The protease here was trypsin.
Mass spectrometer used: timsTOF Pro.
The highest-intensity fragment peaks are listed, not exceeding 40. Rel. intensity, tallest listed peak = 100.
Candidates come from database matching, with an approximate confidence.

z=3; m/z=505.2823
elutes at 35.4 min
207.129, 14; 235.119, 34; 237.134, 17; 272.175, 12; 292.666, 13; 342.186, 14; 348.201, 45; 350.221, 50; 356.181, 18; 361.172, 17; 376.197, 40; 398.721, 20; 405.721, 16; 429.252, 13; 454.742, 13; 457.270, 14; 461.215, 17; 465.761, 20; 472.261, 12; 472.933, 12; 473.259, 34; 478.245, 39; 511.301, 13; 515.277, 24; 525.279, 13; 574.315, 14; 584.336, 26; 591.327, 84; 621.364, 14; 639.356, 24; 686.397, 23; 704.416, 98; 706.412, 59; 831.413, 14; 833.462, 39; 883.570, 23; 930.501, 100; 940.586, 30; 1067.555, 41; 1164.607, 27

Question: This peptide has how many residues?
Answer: 13 residues.

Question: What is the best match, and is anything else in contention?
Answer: VHLPHPEILTAMR
ID confidence: 99%

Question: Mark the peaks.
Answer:
- 235.12: int PH
- 237.13: b2
- 292.67: b5²⁺
- 348.20: int HLP
- 350.22: b3
- 405.72: b7²⁺
- 461.22: y4-NH3
- 465.76: y8²⁺
- 472.26: y12³⁺
- 478.25: y4
- 525.28: y9-H2O²⁺
- 584.34: b5
- 591.33: y5
- 639.36: y11²⁺
- 686.40: y6-H2O
- 704.42: y6
- 833.46: y7
- 930.50: y8
- 1067.56: y9
- 1164.61: y10